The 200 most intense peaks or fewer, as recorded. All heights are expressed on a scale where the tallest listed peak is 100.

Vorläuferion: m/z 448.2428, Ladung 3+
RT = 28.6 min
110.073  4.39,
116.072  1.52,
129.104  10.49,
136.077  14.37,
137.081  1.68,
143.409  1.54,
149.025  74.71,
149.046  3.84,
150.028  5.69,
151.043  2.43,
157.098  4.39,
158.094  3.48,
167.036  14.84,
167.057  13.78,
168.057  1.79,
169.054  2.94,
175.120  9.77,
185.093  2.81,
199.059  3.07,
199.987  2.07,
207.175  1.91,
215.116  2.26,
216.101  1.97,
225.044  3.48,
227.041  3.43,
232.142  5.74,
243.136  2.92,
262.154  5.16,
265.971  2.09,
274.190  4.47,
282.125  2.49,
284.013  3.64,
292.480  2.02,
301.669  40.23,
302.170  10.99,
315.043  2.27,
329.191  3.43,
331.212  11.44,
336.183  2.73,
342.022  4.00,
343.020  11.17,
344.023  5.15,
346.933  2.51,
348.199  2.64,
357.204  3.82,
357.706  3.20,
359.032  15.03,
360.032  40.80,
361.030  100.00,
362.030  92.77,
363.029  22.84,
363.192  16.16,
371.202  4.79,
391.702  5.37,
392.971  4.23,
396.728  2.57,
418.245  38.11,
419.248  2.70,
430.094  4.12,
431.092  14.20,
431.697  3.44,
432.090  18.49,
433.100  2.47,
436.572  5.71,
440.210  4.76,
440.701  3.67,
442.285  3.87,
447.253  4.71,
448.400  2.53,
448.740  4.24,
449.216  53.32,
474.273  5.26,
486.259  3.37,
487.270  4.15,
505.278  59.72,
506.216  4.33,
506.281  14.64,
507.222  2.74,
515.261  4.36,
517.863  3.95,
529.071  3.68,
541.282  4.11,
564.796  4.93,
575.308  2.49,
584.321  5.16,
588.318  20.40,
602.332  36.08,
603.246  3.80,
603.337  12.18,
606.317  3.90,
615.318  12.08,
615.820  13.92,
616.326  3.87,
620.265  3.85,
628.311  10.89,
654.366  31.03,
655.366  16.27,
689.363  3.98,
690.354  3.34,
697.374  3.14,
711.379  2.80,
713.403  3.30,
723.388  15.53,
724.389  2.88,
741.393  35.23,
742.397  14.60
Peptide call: LTRAPDSPSSVGR [very high, 99%]
Mods: none
Chemical formula: C55H95N19O20
Cleavages seen: 10 of 12
Source protein: Tumor necrosis factor receptor superfamily member 8 (TNFRSF8, P28908)
Protein positions: 208-220
Protein's organism: Homo sapiens
Neutral mass: 1341.707 Da
Peak annotations:
| m/z | ion |
|---|---|
| 175.120 | y1 |
| 232.142 | y2 |
| 331.212 | y3 |
| 418.245 | y4 |
| 505.278 | y5 |
| 602.332 | y6 |
| 301.669 | y6²⁺ |
| 689.363 | y7 |
| 564.796 | y11²⁺ |
| 615.318 | y12²⁺ |
| 442.285 | b4 |
| 654.366 | b6 |
| 741.393 | b7 |
| 371.202 | b7²⁺ |
| 158.094 | y1-NH3 |
| 215.116 | y2-NH3 |
| 487.270 | y5-H2O |
| 584.321 | y6-H2O |
| 336.183 | y7-H2O²⁺ |
| 606.317 | y12-H2O²⁺ |
| 723.388 | b7-H2O |
| 713.403 | a7 |
| 302.170 | y6²⁺ M+1 |
| 419.248 | y4 M+1 |
| 506.281 | y5 M+1 |
| 603.337 | y6 M+1 |
| 615.820 | y12²⁺ M+1 |
| 616.326 | y12²⁺ M+2 |
| 655.366 | b6 M+1 |
| 724.389 | b7-H2O M+1 |
| 742.397 | b7 M+1 |

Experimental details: Source organism: Homo sapiens. Protease: trypsin. Acquired with HCD fragmentation.